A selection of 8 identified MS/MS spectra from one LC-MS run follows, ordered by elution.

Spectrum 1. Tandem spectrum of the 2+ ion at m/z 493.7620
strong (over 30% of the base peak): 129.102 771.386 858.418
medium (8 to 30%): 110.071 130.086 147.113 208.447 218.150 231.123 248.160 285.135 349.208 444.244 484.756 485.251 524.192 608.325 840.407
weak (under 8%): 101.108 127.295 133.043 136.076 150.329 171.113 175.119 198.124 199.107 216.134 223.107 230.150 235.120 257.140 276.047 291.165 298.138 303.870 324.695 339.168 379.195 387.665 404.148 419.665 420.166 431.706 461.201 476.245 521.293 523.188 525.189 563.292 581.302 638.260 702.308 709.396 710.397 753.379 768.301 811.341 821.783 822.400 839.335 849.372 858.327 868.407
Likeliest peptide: KSYSTATTK (confidence 0.99)
Modifications: none
Backbone bonds with an ion: 7 of 8
From protein: Titin (TTN, Q8WZ42)
Observed mass: 985.509 Da
Order not fixed by the main ion series: T5-A6
Assigned peaks:
y1	147.11
y2	248.16
y3	349.21
y5	521.29
y6	608.33
y7	771.39
y8	858.42
b2	216.13
b3	379.20
b8	840.41
y1-H2O	129.10
y1-NH3	130.09
y2-H2O	230.15
y7-H2O	753.38
b2-H2O	198.12
b2-NH3	199.11
b8-H2O	822.40
a1	101.11
p-H2O++	484.76
p-NH3++	485.25
imm. Y	136.08

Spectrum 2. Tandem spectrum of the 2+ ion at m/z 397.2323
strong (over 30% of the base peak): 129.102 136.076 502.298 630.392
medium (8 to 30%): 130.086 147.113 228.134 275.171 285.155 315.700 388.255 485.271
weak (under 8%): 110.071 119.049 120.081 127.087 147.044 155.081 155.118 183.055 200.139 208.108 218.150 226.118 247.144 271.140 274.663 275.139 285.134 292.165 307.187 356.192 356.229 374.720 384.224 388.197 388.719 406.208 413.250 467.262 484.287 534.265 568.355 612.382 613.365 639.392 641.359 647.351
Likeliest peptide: YKNIGAK (confidence 0.99)
Modifications: none
Backbone bonds with an ion: 6 of 6
From protein: 60 kDa heat shock protein, mitochondrial (HSPD1, P10809)
Observed mass: 792.450 Da
Order not fixed by the main ion series: none
Assigned peaks:
y1	147.11
y2	218.15
y3	275.17
y4	388.26
y5	502.30
y6	630.39
y6++	315.70
b2	292.17
b3	406.21
b6	647.35
y1-H2O	129.10
y1-NH3	130.09
y2-H2O	200.14
y5-NH3	485.27
y6-NH3	613.37
y6-NH3++	307.19
b2-NH3	275.14
b3-H2O	388.20
p-NH3++	388.72
int(NI)	228.13
int(NIG)	285.16
int(NIGA)	356.19
int(KNI)	356.23
int(KNIG)	413.25
imm. Y	136.08

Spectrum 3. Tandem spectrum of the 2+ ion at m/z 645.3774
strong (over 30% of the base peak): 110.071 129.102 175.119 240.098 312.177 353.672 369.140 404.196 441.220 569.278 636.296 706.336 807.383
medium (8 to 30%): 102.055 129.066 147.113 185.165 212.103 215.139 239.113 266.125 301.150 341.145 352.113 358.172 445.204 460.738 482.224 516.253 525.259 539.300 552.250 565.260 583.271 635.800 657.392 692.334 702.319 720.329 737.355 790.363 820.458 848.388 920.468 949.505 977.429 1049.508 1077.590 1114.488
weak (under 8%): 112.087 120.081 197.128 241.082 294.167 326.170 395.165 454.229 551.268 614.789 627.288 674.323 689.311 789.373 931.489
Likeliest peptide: VIKEYPGKEVK (confidence 0.90)
Modifications: none
Backbone bonds with an ion: 5 of 10
From protein: Exocyst complex component 1 (EXOC1, Q9NV70)
Observed mass: 1288.740 Da
Order not fixed by the main ion series: V1-I2, P6-V10
Assigned peaks:
y1	147.11
y6	657.39
y7	820.46
y8	949.51
y9	1077.59
y9++	539.30
y1-H2O	129.10
y8-H2O	931.49
a2	185.17
imm. E	102.06

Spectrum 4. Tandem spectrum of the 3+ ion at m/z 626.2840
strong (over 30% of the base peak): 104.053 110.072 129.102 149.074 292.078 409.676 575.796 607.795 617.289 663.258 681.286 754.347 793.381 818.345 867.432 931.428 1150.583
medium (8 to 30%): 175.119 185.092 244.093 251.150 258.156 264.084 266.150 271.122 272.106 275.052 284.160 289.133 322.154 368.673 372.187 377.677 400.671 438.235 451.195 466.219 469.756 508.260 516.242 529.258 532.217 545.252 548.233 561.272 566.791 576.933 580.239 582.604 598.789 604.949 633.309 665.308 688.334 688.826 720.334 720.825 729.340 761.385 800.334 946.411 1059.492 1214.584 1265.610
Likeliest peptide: MC(+57.02)KQDPSVLHTEEM(+15.99)R (confidence 0.99)
Modifications: carbamidomethylation on C2 and oxidation on M14
Backbone bonds with an ion: 12 of 14
Observed mass: 1875.830 Da
Order not fixed by the main ion series: P6-V8
Assigned peaks:
y1	175.12
y2	322.15
y3	451.20
y4	580.24
y5	681.29
y6	818.35
y6++	409.68
y7	931.43
y7++	466.22
y10	1214.58
y10++	607.80
y11++	665.31
y12++	729.34
y13++	793.38
y13+++	529.26
y14+++	582.60
b2	292.08
b4	548.23
b5	663.26
b8	946.41
b9	1059.49
y2-CH4SO	258.16
y4-CH4SO	516.24
y5-CH4SO	617.29
y6-CH4SO	754.35
y6-H2O	800.33
y6-CH4SO++	377.68
y6-H2O++	400.67
y7-CH4SO	867.43
y10-CH4SO	1150.58
y10-CH4SO++	575.80
y11-CH4SO	1265.61
y11-CH4SO++	633.31
y12-H2O++	720.33
y12-NH3++	720.83
y13-CH4SO++	761.39
a2	264.08
p-CH4SO+++	604.95
int(PS)	185.09
int(QD)	244.09
int(LH)	251.15
int(PSV-H2O)	266.15
int(PSV)	284.16
int(C(+57.02)K)	289.13
int(KQD)	372.19
int(C(+57.02)KQD)	532.22
imm. M	104.05
imm. H	110.07

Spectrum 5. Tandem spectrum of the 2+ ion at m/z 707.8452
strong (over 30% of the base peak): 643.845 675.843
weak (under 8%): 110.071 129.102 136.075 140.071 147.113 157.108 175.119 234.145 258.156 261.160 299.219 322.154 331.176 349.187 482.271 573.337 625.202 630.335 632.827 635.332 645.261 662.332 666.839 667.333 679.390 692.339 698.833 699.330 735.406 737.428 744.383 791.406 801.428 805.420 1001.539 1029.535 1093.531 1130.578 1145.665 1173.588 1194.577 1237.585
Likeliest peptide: RM(+15.99)IEGVVYEM(+15.99)R (confidence 0.90)
Modifications: oxidation on M2 and oxidation on M10
Backbone bonds with an ion: 3 of 10
From protein: Myosin-binding protein C, cardiac-type (MYBPC3, Q14896)
Observed mass: 1413.676 Da
Order not fixed by the main ion series: R1-V7, Y8-E9
Assigned peaks:
y1	175.12
y2	322.15
b7	801.43
b9	1093.53
y1-H2O	157.11
y2-CH4SO	258.16
y7-CH4SO	805.42
y10-CH4SO	1194.58
b4-CH4SO	482.27
b7-CH4SO	737.43
b9-CH4SO	1029.54
p-CH4SO++	675.84
p-H2O++	698.83
p-NH3++	699.33
imm. Y	136.08

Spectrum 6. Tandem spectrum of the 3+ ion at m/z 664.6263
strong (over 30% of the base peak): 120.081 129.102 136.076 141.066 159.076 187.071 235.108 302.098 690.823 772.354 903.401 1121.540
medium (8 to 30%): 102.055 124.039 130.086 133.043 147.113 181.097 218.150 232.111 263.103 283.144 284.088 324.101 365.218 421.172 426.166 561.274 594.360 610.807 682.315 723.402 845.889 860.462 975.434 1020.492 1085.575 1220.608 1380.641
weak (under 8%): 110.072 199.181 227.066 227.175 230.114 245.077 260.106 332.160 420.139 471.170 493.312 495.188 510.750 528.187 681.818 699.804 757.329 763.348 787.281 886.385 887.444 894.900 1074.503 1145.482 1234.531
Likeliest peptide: GEDFYC(+57.02)VTC(+57.02)HETKFAK (confidence 0.99)
Modifications: carbamidomethylation on C6 and carbamidomethylation on C9
Backbone bonds with an ion: 14 of 15
From protein: Four and a half LIM domains protein 1 (FHL1, Q13642)
Observed mass: 1990.857 Da
Order not fixed by the main ion series: G1-E2
Assigned peaks:
y1	147.11
y2	218.15
y3	365.22
y4	493.31
y5	594.36
y6	723.40
y7	860.46
y8	1020.49
y8++	510.75
y9	1121.54
y9++	561.27
y10	1220.61
y10++	610.81
y11	1380.64
y11++	690.82
y12++	772.35
y13++	845.89
y14++	903.40
b2	187.07
b3	302.10
y1-H2O	129.10
y1-NH3	130.09
y11-H2O++	681.82
y11-NH3++	682.32
y12-H2O++	763.35
b3-H2O	284.09
a2	159.08
int(ED-H2O)	227.07
int(C(+57.02)V-CO)	232.11
int(DF-CO)	235.11
int(ED)	245.08
int(C(+57.02)V)	260.11
int(DF)	263.10
int(YC(+57.02))	324.10
int(DFY)	426.17
int(FYC(+57.02))	471.17
int(TC(+57.02)HE)	528.19
imm. E	102.06
imm. H	110.07
imm. F	120.08
imm. C(cam)	133.04
imm. Y	136.08

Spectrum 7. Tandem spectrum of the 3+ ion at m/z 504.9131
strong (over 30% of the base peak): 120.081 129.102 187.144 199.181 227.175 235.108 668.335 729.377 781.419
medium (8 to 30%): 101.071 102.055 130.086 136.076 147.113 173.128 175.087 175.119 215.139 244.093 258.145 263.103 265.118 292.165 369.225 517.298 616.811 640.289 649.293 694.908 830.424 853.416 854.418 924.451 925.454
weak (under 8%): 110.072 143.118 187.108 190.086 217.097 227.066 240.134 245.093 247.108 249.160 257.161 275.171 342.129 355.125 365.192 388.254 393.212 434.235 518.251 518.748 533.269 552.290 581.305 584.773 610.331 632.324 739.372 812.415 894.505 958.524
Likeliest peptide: DFEYKTPDELQK (confidence 0.99)
Modifications: none
Backbone bonds with an ion: 9 of 11
From protein: Dystrophin (DMD, P11532)
Observed mass: 1511.717 Da
Order not fixed by the main ion series: D1-F2, E3-Y4
Assigned peaks:
y1	147.11
y2	275.17
y3	388.25
y4	517.30
y5	632.32
y6	729.38
y6++	365.19
y7	830.42
y8	958.52
b2	263.10
y1-H2O	129.10
y1-NH3	130.09
y2-H2O	257.16
y2-NH3	258.15
y7-H2O	812.42
y9-H2O++	552.29
y10-H2O++	616.81
b2-H2O	245.09
a2	235.11
int(PDE)	342.13
int(YKT)	393.21
imm. Q	101.07
imm. E	102.06
imm. F	120.08
imm. Y	136.08

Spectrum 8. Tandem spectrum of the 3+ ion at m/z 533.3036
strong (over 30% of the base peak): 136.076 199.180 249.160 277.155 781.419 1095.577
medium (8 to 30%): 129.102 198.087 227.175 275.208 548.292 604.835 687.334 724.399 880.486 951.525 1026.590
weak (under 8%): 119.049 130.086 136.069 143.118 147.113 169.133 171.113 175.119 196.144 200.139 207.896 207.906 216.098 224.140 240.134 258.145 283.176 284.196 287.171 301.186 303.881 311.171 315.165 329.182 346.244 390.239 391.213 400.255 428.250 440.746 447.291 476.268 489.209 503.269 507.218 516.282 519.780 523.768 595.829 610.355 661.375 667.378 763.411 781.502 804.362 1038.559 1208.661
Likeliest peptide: YLILGSAVGGGYTAKK (confidence 0.99)
Modifications: none
Backbone bonds with an ion: 14 of 15
From protein: Dynamin-like GTPase OPA1, mitochondrial (OPA1, O60313)
Observed mass: 1596.889 Da
Order not fixed by the main ion series: Y1-L2
Assigned peaks:
y1	147.11
y2	275.21
y3	346.24
y4	447.29
y5	610.36
y6	667.38
y7	724.40
y8	781.42
y8++	391.21
y9	880.49
y9++	440.75
y10	951.53
y10++	476.27
y11	1038.56
y11++	519.78
y12	1095.58
y12++	548.29
y13	1208.66
y13++	604.84
y14++	661.38
b2	277.16
b3	390.24
y1-H2O	129.10
y1-NH3	130.09
y8-H2O	763.41
y13-H2O++	595.83
a2	249.16
int(LG-CO)	143.12
int(LG)	171.11
int(GSA-H2O)	198.09
int(LI-CO)	199.18
int(AK)	200.14
int(GSA)	216.10
int(LI)	227.18
int(LGS-H2O)	240.13
int(LGS)	258.15
int(TAK-H2O)	283.18
int(ILG)	284.20
int(TAK)	301.19
int(GSAV)	315.17
int(LGSA)	329.18
imm. Y	136.08

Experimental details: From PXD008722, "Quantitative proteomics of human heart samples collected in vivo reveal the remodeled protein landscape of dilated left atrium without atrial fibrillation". Species: Homo sapiens. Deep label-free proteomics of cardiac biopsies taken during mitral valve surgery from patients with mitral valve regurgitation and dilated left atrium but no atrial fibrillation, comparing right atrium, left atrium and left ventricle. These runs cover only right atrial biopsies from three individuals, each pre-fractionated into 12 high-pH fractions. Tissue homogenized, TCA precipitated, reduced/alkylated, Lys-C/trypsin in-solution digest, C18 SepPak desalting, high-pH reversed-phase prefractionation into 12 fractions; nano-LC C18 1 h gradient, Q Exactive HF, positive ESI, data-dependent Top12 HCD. Conditions of this sample: material: right atrium biopsy; clinical group: mitral valve regurgitation; fraction: 7. The sample was digested using trypsin. Fragmentation = HCD.